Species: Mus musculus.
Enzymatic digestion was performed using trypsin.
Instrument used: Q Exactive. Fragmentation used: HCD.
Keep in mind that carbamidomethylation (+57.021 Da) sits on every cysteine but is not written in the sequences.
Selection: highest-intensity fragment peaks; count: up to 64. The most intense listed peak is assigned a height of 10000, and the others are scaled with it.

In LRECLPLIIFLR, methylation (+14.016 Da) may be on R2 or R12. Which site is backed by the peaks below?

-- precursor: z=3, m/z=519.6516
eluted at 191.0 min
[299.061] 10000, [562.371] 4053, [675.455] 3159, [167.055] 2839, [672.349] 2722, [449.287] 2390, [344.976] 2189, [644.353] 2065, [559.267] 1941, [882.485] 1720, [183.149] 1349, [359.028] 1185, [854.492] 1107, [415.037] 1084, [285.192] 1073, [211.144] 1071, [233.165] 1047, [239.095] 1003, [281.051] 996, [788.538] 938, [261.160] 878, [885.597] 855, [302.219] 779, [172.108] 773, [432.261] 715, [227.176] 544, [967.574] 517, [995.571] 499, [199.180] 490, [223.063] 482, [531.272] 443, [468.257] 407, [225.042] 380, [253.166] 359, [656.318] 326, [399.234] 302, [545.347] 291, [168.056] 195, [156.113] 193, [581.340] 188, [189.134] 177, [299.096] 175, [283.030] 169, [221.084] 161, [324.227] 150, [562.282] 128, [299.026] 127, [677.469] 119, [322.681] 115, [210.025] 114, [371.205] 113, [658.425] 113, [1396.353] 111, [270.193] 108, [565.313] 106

The site that agrees with y4 at 562.371, b5 at 672.349 and y5 at 675.455 is R12 and not R2. The site is R12, that is, LRECLPLIIFLR[+14.0157].

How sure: strong
Peaks accounted for:
172.108: y1-NH3
183.149: LP-CO internal
189.134: y1
199.180: LI-CO internal
211.144: LP internal
227.176: LI internal
233.165: IF-CO internal
253.166: b2-NH3
261.160: IF internal
270.193: b2
285.192: y2-NH3
302.219: y2
324.227: LPL internal
399.234: b3
432.261: y3-NH3
449.287: y3
531.272: a4
545.347: y4-NH3
559.267: b4
562.371: y4
644.353: a5
658.425: y5-NH3
672.349: b5
675.455: y5
788.538: y6
854.492: a7
882.485: b7
885.597: y7
967.574: a8
995.571: b8